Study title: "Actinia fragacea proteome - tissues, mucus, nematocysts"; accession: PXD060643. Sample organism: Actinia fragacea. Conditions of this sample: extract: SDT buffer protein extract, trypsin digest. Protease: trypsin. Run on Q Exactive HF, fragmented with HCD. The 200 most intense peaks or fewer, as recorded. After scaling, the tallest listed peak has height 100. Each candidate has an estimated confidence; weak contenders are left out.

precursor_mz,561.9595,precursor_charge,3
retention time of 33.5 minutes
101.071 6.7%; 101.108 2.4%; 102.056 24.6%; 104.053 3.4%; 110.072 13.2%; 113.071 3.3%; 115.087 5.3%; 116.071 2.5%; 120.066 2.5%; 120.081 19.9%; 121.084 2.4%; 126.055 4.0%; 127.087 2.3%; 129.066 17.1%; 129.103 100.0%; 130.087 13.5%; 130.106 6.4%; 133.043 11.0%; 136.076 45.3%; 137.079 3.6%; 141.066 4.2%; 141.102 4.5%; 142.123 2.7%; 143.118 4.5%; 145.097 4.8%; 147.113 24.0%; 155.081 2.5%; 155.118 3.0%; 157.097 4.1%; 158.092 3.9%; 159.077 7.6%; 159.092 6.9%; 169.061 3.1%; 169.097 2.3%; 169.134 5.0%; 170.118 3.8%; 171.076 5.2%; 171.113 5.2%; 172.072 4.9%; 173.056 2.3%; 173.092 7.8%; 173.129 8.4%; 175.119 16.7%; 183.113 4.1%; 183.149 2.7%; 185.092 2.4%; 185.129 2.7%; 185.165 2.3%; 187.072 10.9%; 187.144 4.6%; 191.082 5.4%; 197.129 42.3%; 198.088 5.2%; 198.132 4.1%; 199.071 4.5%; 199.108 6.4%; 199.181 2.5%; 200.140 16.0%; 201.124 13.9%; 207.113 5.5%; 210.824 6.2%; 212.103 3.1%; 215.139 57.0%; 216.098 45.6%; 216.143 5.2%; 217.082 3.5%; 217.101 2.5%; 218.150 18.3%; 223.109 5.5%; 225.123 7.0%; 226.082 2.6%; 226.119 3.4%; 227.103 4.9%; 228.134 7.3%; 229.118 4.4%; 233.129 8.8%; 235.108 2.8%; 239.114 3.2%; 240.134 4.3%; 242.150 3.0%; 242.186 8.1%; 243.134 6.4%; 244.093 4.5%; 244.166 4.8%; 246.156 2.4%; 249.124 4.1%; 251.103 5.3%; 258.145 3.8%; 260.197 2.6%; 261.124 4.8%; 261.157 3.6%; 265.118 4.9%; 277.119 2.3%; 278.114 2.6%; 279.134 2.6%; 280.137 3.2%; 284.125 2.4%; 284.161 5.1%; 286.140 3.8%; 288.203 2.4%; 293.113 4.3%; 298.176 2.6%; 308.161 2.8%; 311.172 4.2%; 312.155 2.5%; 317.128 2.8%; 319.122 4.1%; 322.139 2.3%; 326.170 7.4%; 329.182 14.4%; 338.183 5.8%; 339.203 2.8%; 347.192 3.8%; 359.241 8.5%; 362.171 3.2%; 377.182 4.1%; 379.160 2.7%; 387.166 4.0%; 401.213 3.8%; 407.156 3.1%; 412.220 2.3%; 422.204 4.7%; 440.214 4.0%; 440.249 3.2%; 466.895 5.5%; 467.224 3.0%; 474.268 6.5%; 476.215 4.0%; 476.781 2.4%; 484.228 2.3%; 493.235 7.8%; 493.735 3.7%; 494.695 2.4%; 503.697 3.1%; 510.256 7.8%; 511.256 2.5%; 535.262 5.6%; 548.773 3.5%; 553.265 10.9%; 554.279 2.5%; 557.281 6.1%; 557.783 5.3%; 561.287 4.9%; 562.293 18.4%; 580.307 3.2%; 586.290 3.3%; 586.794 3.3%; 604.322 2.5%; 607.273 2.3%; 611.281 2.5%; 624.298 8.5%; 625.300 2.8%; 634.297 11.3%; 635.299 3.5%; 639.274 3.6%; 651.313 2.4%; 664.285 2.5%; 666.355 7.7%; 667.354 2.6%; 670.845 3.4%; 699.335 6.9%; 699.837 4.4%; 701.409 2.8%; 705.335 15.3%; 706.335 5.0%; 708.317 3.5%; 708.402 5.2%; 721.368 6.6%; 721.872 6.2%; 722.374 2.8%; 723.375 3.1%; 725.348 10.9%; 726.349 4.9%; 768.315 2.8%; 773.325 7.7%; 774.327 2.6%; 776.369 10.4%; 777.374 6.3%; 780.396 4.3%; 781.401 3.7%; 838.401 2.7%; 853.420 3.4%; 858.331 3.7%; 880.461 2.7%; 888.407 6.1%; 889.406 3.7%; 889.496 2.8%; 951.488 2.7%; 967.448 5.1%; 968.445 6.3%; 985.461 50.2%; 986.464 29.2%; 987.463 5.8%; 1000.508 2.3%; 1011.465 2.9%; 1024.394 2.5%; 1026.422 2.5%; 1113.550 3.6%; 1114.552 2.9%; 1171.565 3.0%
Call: EITNLKPYTNYEAK (confidence 0.99)
Theoretical neutral mass: 1682.8516 Da; Cleavages seen: 11 of 13; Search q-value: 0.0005; Protein: Uncharacterized protein LOC116286842 (LOC116286842, A0A6P8GYK1)
Interpreted peaks: 101.108 [imm. K], 102.056 [a1], 129.103 [y1-18], 130.087 [y1-17], 130.106 [y1-18 iso1], 136.076 [imm. Y], 137.079 [imm. Y iso1], 147.113 [y1], 200.140 [y2-18], 201.124 [y2-17], 215.139 [a2], 216.143 [a2 iso1], 218.150 [y2], 225.123 [b2-18], 243.134 [b2], 326.170 [b3-18], 329.182 [y3-18], 347.192 [y3], 362.171 [internal PYT], 379.160 [internal YTN], 407.156 [internal NYE], 440.214 [b4-18], 476.215 [internal PYTN], 484.228 [y8-18^2+], 493.235 [y8^2+], 493.735 [y8^2+ iso1], 510.256 [y4], 511.256 [y4 iso1], 548.773 [y9-17^2+], 554.279 [b5-17], 557.281 [y9^2+], 557.783 [y9^2+ iso1], 607.273 [y5-17], 624.298 [y5], 625.300 [y5 iso1], 639.274 [internal PYTNY], 670.845 [y11^2+], 708.317 [y6-17], 721.368 [y12^2+], 721.872 [y12^2+ iso1], 722.374 [y12^2+ iso2], 725.348 [y6], 726.349 [y6 iso1], 768.315 [internal PYTNYE], 888.407 [y7], 889.406 [y7 iso1], 967.448 [y8-18], 968.445 [y8-17], 985.461 [y8], 986.464 [y8 iso1], 987.463 [y8 iso2], 1113.550 [y9], 1114.552 [y9 iso1]
Probably mixed in: THGVSAINEAAC[Carbamidomethyl]DIAR/3 at m/z 562.28, with 175.119 [y1], 239.114 [b2], 246.156 [y2], 359.241 [y3], 474.268 [y4], 634.297 [y5], 666.355 [b7], 705.335 [y6], 776.369 [y7], 780.396 [b8]